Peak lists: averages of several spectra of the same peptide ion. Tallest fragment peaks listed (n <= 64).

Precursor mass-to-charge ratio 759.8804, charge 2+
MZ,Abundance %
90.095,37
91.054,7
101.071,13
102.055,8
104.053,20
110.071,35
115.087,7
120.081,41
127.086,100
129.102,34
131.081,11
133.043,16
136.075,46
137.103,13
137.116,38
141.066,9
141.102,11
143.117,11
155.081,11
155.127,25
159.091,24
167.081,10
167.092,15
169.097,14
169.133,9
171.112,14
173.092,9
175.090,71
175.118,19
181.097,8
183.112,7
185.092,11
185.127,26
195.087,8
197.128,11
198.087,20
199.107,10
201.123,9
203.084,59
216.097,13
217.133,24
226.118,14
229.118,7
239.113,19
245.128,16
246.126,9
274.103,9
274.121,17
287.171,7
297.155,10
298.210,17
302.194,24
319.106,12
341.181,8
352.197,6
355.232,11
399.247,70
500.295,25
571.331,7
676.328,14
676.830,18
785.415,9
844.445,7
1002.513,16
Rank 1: AMASGVSAC(cam)LATPFK(+8)
Probability: 0.99
Could also be: none found
Modified residues: carbamidomethylation on C9 and a heavy SILAC label on K15
Chemical formula: C59[13C]6H107N15[15N]2O20S2
Share of listed intensity explained: 40%
Protein match: 3-oxoacyl-[acyl-carrier-protein] synthase 1 (fabB, P0A953)
Protein positions: 137-151
Protein's organism: Escherichia coli
Interpreted peaks: 104.053 immonium M, 120.081 immonium F, 133.043 immonium C(cam), 137.116 y1-H2O+, 155.127 y1+, 175.090 a2+, 198.087 ASG-H2O internal, 203.084 b2+, 216.097 ASG internal, 246.126 a3+, 274.121 b3+, 302.194 y2+, 319.106 SAC(cam) internal, 399.247 y3+, 500.295 y4+, 571.331 y5+, 844.445 y7+, 1002.513 y9+

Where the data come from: The sample was taken from Escherichia coli. Fragmentation by HCD.